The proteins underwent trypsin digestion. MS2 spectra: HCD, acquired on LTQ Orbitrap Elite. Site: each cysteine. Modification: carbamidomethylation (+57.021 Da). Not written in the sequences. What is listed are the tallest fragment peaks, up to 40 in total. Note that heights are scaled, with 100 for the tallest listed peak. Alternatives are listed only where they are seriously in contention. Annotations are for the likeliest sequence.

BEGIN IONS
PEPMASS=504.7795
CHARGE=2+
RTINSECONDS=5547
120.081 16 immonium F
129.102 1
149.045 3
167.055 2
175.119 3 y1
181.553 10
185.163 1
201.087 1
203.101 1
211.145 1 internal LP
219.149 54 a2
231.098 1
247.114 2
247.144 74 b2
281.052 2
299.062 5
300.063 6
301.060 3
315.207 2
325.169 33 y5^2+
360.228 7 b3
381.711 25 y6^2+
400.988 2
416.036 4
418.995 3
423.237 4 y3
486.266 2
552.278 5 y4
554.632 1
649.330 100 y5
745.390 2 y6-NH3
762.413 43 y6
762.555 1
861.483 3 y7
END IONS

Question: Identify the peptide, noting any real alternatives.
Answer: FVLPEFTR, 99%

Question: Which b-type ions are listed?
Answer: b2 and b3.

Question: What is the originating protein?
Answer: Spermidine synthase (Srm, Q64674), residues 288 to 295.